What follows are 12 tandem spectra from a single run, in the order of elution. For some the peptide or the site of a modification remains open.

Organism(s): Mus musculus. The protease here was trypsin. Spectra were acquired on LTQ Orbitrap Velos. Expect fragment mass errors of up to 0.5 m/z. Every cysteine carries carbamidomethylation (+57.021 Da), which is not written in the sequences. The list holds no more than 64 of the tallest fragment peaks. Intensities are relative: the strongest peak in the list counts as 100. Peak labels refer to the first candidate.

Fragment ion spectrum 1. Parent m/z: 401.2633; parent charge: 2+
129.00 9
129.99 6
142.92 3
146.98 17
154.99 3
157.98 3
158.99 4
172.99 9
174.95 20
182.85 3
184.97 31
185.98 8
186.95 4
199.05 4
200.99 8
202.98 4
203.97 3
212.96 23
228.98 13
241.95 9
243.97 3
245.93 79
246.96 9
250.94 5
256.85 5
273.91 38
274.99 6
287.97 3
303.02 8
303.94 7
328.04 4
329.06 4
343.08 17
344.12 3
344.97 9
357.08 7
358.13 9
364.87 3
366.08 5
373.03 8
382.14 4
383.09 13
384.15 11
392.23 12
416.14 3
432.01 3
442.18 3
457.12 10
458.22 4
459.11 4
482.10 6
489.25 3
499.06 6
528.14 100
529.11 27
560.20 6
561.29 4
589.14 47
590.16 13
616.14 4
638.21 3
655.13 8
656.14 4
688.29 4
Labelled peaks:
| m/z | ion |
|---|---|
| 146.98 | y1 +K |
| 245.93 | y2 +V |
| 344.97 | y3 +V |
| 432.01 | y4 +S |
| 560.20 | y6 +GA |
| 241.95 | b2 +KL |
| 457.12 | b5 +GAS |
| 129.00 | y1-H2O |
| 638.21 | b7-NH3 |
| 228.98 | y2-NH3 or b5++ |
| 392.23 | p-H2O++ |
Proposed sequence: KLGASVVK
Estimated confidence: low, 50%
Close rivals: none found

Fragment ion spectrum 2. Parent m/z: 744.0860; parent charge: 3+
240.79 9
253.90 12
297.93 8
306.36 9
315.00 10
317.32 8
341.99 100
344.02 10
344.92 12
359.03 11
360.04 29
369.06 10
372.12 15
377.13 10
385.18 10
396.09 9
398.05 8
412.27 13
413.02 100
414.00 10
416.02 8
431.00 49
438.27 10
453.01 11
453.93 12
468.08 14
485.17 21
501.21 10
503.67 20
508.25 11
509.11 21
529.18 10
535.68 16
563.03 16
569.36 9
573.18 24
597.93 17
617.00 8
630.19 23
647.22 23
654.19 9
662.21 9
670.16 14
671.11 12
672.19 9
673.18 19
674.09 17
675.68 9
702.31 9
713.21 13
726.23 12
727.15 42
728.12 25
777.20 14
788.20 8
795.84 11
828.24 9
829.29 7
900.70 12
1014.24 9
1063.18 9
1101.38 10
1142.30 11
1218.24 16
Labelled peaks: nothing assigned
Proposed sequence: none found

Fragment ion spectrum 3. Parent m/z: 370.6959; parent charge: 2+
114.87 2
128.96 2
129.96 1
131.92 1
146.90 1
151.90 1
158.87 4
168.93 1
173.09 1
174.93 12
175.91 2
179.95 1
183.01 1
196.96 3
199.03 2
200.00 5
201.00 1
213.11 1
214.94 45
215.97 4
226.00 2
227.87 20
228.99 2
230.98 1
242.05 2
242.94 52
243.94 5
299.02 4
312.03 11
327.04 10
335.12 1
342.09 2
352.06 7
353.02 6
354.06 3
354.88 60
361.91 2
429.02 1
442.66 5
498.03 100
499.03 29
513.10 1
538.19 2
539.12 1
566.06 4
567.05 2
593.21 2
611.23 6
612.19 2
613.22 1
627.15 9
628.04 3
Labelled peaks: nothing assigned
Proposed sequence: not identified

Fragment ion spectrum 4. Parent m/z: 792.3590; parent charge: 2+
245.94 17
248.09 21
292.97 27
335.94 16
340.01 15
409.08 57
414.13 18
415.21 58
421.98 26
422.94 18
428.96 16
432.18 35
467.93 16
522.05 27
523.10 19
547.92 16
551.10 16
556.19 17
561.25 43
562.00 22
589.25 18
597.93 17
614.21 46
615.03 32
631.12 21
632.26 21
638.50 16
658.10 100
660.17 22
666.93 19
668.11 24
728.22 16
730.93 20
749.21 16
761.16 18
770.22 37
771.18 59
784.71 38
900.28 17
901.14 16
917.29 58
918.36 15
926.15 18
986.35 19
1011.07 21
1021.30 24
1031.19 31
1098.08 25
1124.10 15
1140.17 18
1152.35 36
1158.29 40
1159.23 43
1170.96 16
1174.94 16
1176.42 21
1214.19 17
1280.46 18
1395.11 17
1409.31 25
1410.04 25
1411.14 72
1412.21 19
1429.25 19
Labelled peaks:
| m/z | ion |
|---|---|
| 432.18 | y3 +TRR |
| 561.25 | y4 +E |
| 917.29 | y7 +EIN |
| 245.94 | b2 +NM |
| 409.08 | b3 +Y |
| 1152.35 | b9 |
| 415.21 | y3-NH3 |
| 918.36 | y7 M+1 |
Proposed sequence: NMYEEEINETRR
Estimated confidence: low, 50%
Close rivals: none found

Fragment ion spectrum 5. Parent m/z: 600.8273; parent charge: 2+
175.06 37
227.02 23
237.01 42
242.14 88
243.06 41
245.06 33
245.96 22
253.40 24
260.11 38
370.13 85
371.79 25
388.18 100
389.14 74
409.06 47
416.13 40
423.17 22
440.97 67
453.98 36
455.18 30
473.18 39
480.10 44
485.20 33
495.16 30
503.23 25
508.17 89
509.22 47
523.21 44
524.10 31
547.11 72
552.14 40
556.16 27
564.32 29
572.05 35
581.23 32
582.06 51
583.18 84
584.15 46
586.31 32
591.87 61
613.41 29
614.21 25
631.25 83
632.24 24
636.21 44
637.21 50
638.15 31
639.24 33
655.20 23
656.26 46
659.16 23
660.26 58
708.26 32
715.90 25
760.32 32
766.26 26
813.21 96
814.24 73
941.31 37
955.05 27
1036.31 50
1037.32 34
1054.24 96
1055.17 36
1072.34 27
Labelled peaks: nothing assigned
Proposed sequence: unknown

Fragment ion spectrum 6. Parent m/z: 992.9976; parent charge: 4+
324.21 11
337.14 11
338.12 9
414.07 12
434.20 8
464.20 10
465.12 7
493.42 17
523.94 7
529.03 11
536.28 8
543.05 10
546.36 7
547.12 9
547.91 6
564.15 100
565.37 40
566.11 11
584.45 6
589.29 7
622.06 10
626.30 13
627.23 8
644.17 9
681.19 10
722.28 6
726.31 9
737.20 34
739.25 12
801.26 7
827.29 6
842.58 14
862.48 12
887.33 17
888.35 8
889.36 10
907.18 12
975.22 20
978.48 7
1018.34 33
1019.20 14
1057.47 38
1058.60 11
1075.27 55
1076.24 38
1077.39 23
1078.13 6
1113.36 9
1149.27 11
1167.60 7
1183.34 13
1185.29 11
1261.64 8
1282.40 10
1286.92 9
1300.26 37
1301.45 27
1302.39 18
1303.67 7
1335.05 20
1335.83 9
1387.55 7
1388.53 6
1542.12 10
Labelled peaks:
| m/z | ion |
|---|---|
| 434.20 | y4 |
| 1057.47 | y10 |
| 1387.55 | y13 +SDK |
| 907.18 | y16++ +FFM |
| 1286.92 | y23++ |
| 1542.12 | y28++ |
| 564.15 | b5 |
| 887.33 | b8 +PPE |
| 1018.34 | b9 +M |
| 1075.27 | b10 +G |
| 1167.60 | y11-H2O |
| 547.12 | b5-NH3 |
| 644.17 | b6-NH3 |
| 536.28 | a5 |
| 1282.40 | b12-H2O or b23-H2O++ |
| 1300.26 | b12 or y12 |
| 1335.05 | y24++ or b24++ |
| 888.35 | b8 M+1 |
| 1019.20 | b9 M+1 |
| 1058.60 | y10 M+1 |
| 1076.24 | b10 M+1 |
| 1388.53 | y13 M+1 |
Proposed sequence: KVQHAPPEMGPQPSAEASWQFFMSDKPLNLSVSLSK
Estimated confidence: high, 90%
Close rivals: none found
Theoretical neutral mass: 3967.9601 Da | Bonds covered: 9 of 35 | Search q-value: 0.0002

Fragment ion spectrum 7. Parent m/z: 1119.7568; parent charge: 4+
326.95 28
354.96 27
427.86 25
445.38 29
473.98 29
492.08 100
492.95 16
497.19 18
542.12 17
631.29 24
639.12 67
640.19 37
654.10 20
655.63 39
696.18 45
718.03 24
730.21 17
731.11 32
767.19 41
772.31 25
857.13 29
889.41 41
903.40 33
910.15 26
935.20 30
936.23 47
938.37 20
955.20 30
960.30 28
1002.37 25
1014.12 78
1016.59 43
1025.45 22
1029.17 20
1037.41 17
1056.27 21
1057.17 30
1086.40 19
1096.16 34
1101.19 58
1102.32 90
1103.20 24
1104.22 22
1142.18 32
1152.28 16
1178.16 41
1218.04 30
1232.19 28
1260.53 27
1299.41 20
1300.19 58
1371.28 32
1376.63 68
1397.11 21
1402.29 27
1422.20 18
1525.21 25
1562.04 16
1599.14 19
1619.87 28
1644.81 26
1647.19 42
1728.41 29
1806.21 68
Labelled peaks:
| m/z | ion |
|---|---|
| 492.08 | y4 |
| 639.12 | y5 +F |
| 767.19 | y6 +Q |
| 1014.12 | y8 +CS |
| 1299.41 | y10 +WV |
| 542.12 | b5 |
| 772.31 | b7 +DD |
| 935.20 | b8 +Y |
| 903.40 | b16++ |
| 1525.21 | b28++ |
| 1102.32 | b10-NH3 |
| 492.95 | y4 M+1 |
| 640.19 | y5 M+1 |
| 1103.20 | b10-NH3 M+1 |
Proposed sequence: KGELNDDYPSLQAMGWDGTEVGSFHVQSGAWVCSQFPGYR
Estimated confidence: high, 90%
Close rivals: none found
Theoretical neutral mass: 4475.0012 Da | Bonds covered: 10 of 39 | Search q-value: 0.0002

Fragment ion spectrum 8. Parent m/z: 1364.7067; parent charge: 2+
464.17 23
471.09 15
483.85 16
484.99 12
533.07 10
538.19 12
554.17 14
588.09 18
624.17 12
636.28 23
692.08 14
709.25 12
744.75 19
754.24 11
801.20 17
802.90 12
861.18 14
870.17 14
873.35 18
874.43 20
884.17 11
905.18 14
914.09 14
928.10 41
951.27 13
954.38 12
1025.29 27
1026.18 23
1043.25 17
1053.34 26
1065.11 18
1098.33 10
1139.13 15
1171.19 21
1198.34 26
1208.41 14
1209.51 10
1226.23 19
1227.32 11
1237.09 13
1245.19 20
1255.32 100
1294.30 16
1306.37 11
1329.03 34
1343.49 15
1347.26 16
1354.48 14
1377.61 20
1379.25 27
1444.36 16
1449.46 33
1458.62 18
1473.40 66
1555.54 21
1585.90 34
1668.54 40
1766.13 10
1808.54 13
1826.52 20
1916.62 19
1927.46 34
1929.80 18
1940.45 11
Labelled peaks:
| m/z | ion |
|---|---|
| 873.35 | y7 |
| 1198.34 | y10 +PVE |
| 1255.32 | y11 +G |
| 1354.48 | y12 +V |
| 588.09 | b6 |
| 1473.40 | b15 |
| 1171.19 | b23++ |
| 1043.25 | b11-H2O |
Proposed sequence: GGCEAIVDTGTSLLVGPVEEVKELQK
Estimated confidence: high, 90%
Close rivals: none found
Theoretical neutral mass: 2727.4001 Da | Bonds covered: 6 of 25 | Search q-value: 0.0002

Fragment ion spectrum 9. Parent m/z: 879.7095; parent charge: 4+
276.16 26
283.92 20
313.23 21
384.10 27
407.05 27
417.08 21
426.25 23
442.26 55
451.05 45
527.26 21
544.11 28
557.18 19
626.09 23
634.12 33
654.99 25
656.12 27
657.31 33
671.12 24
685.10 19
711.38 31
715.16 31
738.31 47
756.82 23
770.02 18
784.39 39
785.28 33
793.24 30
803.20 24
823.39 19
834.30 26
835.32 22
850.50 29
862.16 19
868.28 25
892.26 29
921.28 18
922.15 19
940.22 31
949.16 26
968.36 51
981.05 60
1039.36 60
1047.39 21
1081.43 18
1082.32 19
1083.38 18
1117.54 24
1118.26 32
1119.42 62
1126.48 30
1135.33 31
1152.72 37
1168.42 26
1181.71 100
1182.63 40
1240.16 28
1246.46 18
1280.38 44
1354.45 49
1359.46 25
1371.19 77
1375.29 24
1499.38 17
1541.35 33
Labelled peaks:
| m/z | ion |
|---|---|
| 276.16 | y2 +EK |
| 634.12 | y5 +ETQ |
| 921.28 | y8 +ASE |
| 1117.54 | y10 +PV |
| 1118.26 | y19++ |
| 1168.42 | y20++ +V |
| 527.26 | b5 |
| 656.12 | b6 +E |
| 784.39 | b7 +Q |
| 968.36 | b9 +IA |
| 1082.32 | b10 +N |
| 1181.71 | b11 +V |
| 1280.38 | b12 +V |
| 313.23 | a3 |
| 1182.63 | b11 M+1 |
Proposed sequence: IKVSVEQIANVVLYSSDYYVKPVASEETQEK
Estimated confidence: high, 90%
Close rivals: none found
Theoretical neutral mass: 3514.8083 Da | Bonds covered: 11 of 30 | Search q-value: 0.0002

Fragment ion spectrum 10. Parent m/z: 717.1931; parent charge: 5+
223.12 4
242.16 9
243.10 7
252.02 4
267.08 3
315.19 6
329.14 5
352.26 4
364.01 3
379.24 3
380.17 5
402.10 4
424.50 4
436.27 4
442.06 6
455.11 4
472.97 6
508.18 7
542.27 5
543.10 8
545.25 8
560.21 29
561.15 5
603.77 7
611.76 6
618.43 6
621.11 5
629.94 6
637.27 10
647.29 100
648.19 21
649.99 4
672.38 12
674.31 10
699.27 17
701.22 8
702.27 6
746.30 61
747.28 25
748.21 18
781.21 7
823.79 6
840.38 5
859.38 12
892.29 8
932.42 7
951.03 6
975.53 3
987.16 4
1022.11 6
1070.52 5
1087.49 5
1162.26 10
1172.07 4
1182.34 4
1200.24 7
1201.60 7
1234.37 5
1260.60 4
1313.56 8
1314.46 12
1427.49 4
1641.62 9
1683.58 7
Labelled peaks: nothing assigned
Proposed sequence: unknown

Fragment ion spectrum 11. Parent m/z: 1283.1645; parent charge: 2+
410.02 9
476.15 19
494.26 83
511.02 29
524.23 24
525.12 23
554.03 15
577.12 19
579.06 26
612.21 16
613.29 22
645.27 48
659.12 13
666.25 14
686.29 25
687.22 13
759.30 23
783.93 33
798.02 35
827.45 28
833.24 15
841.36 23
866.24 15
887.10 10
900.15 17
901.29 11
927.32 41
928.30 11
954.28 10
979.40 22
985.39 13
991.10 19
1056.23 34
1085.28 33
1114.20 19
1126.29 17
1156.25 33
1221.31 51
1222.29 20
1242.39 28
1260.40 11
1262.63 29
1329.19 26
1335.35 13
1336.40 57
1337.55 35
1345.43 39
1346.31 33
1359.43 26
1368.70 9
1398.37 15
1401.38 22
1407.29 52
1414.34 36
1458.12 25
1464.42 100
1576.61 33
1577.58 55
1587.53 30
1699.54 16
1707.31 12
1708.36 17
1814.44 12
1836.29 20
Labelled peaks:
| m/z | ion |
|---|---|
| 494.26 | y4 |
| 666.25 | y6 +GD |
| 866.24 | y8 +LS |
| 979.40 | y9 +I |
| 1335.35 | y12 +DLQ |
| 1576.61 | y15 +LGA |
| 954.28 | y18++ +AEM |
| 1345.43 | b14 |
| 1699.54 | b17 +LQI |
| 476.15 | y4-H2O |
| 1346.31 | b14 M+1 |
Proposed sequence: VTSEGALAEMLGADLQILSGDPHLK
Estimated confidence: high, 90%
Close rivals: none found
Theoretical neutral mass: 2564.3156 Da | Bonds covered: 8 of 24 | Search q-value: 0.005

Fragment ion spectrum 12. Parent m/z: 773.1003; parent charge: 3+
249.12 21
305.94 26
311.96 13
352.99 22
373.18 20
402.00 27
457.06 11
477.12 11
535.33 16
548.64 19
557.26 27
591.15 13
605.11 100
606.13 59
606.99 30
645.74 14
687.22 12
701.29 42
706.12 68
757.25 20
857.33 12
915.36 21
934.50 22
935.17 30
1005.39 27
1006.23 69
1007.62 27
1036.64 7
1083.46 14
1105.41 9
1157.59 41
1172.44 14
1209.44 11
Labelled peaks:
| m/z | ion |
|---|---|
| 305.94 | y2 +MR |
| 605.11 | y5 +GEL |
| 706.12 | y6 +T |
| 934.50 | y8 +DL |
| 1005.39 | y9 +A |
| 857.33 | b16++ |
| 1006.23 | b19++ +GEL |
| 402.00 | y3-NH3 |
| 535.33 | b5-H2O |
Proposed sequence: LKLTPVDYLLGVADLTGELMR
Estimated confidence: high, 90%
Close rivals: none found
Theoretical neutral mass: 2316.2763 Da | Bonds covered: 5 of 20 | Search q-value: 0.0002